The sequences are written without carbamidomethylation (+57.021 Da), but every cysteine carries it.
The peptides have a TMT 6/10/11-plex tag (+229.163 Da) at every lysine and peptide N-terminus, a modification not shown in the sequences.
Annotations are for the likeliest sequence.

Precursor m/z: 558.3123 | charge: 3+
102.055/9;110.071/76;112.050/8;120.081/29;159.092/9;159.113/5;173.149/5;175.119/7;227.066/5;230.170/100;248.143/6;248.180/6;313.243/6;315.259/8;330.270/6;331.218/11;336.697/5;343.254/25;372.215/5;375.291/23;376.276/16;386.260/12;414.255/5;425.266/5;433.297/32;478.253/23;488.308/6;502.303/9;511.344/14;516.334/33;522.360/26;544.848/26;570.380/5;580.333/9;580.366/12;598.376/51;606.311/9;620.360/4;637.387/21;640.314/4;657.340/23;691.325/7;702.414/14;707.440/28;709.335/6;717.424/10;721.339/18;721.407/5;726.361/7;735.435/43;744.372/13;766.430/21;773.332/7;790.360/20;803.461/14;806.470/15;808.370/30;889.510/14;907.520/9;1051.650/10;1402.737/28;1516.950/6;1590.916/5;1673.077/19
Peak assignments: 110.071 is imm(H) | 159.092 is imm(W) | 230.170 is intact tag | 315.259 is a1 | 343.254 is b1 | 376.276 is y1 | 433.297 is y2 | 511.344 is b3 | 516.334 is y3-64 | 570.380 is a4 | 580.333 is y3 | 580.366 is b4-18 | 598.376 is b4 | 702.414 is y4-64 | 707.440 is a5 | 717.424 is b5-18 | 735.435 is b5 | 803.461 is y5-64 | 806.470 is b6 | 889.510 is b7-18 | 907.520 is b7
Hits:
  LPASHATWM(+15.99)GK (confident, 99%)
Molecular formula: C70[13C]8H123N17[15N]2O19S; Calculated mass: 1671.9172 Da; Precursor mass error: -1.3 ppm; Share of listed intensity explained: 51%; Bonds covered: 9 of 10; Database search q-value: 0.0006; Protein: Xaa-Pro dipeptidase (PEPD, P12955); Position in protein: 100-110; Species: Homo sapiens; Residues the ladder does not order: P2-A3

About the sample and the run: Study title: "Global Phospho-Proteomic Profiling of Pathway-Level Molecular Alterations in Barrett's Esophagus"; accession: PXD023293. The specimen is from Homo sapiens. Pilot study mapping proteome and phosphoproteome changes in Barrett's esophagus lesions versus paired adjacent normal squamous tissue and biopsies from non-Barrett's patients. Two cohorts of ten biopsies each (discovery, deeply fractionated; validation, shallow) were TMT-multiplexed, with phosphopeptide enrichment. Digestion protease: trypsin. The measurements were made on Q Exactive HF-X. Fragment peaks have been charge-reduced to 1+ wherever their charge could be determined.